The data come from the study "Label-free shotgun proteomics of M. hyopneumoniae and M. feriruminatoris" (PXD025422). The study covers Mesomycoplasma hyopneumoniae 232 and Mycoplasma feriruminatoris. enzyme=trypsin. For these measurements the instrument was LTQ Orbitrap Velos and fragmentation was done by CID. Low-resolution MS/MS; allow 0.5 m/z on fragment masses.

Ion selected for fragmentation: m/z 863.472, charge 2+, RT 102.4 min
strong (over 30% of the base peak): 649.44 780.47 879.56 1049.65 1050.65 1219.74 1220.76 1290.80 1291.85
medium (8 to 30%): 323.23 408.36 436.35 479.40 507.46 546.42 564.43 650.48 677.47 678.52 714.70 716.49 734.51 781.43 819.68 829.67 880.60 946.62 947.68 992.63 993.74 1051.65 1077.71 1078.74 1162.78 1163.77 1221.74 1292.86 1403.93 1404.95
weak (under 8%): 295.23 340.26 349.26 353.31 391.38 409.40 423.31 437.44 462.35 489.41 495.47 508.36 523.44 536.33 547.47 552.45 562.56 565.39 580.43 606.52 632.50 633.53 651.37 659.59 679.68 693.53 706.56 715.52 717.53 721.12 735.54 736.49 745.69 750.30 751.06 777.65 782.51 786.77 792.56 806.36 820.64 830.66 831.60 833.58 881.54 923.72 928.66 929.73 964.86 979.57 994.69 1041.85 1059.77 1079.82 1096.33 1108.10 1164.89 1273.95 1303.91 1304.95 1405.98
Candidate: PGPALAGLGIVMPEFTR
Estimated confidence: 0.99
Molecular formula: C79H128N20O21S; Monoisotopic mass: 1724.9284 Da; Explained intensity: 83%; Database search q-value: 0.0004; Organism: Mesomycoplasma hyopneumoniae
Ion assignments:
mz,ion
295.23,a4
323.23,b4
408.36,a5
423.31,y3
436.35,b5
437.44,b5 iso1
479.40,a6
489.41,b6-H2O
507.46,b6
508.36,b6 iso1
536.33,a7
546.42,b7-H2O
547.47,b7-H2O iso1
552.45,y4
564.43,b7
565.39,b7 iso1
632.50,y5-NH3
633.53,y5-NH3 iso1
649.44,y5
650.48,y5 iso1
677.47,b8
678.52,b8 iso1
706.56,a9
716.49,b9-H2O
717.53,b9-H2O iso1
734.51,b9
735.54,b9 iso1
780.47,y6
781.43,y6 iso1
829.67,b10-H2O
830.66,b10-H2O iso1
879.56,y7
880.60,y7 iso1
928.66,b11-H2O
929.73,b11-H2O iso1
946.62,b11
947.68,b11 iso1
992.63,y8
993.74,y8 iso1
1049.65,y9
1050.65,y9 iso1
1059.77,b12-H2O
1077.71,b12
1078.74,b12 iso1
1162.78,y10
1163.77,y10 iso1
1219.74,y11
1220.76,y11 iso1
1290.80,y12
1291.85,y12 iso1
1303.91,b14
1304.95,b14 iso1
1403.93,y13
1404.95,y13 iso1